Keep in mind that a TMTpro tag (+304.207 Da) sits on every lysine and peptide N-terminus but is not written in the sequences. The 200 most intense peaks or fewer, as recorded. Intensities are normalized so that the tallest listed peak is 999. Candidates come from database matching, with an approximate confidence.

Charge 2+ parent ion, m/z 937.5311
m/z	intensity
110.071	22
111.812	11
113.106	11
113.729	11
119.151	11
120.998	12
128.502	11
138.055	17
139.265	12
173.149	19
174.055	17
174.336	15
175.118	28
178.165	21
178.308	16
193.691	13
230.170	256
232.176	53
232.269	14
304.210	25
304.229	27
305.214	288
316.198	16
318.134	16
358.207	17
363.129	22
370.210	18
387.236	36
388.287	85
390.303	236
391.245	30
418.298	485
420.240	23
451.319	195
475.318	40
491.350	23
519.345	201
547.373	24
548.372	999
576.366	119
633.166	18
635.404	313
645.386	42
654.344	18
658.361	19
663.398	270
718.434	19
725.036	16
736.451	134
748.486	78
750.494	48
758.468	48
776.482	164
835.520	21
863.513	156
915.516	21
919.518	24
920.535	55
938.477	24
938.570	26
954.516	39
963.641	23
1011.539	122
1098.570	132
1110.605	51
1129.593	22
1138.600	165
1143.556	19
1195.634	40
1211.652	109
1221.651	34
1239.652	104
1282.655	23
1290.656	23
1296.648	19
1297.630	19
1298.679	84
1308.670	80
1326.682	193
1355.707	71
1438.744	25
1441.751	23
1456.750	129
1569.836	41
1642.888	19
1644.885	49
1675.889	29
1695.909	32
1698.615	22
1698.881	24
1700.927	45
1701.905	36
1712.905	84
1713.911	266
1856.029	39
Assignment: LTGSLSGW[Dioxidation]TSPK (0.90)
PTMs: dioxidation on W8 | Molecular formula: C71[13C]14H138N16[15N]4O26 | Error: +1.8 ppm | Share of listed intensity explained: 72% | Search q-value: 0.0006 | From protein: Aconitate hydratase, mitochondrial (Aco2, Q99KI0) | Location: 234-245 | Organism: Mus musculus | Neutral mass: 1873.048 Da | Residues whose order the peaks leave open: none
Peak assignments: 451.319 y1, 548.372 y2, 635.404 y3, 736.451 y4, 954.516 y5, 1011.539 y6, 1098.570 y7, 1211.652 y8, 1298.679 y9, 1355.707 y10, 1456.750 y11, 418.298 b1, 519.345 b2, 576.366 b3, 663.398 b4, 776.482 b5, 863.513 b6, 920.535 b7, 1138.600 b8, 1239.652 b9, 1326.682 b10, 718.434 y4-H2O, 1438.744 y11-H2O, 645.386 b4-H2O, 758.468 b5-H2O, 1221.651 b9-H2O, 1308.670 b10-H2O, 390.303 a1, 491.350 a2, 748.486 a5, 835.520 a6, 1110.605 a8, 363.129 internal SGW[Dioxidation], 305.214 intact tag

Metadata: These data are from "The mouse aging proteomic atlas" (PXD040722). Organism of origin: Mus musculus. Recorded for this sample: strain: C57BL/6J; genotype: wild type; mixed in run: ages 6, 15, 24 and 30 months. Digestion enzyme: trypsin. Instrument = Orbitrap Fusion Lumos.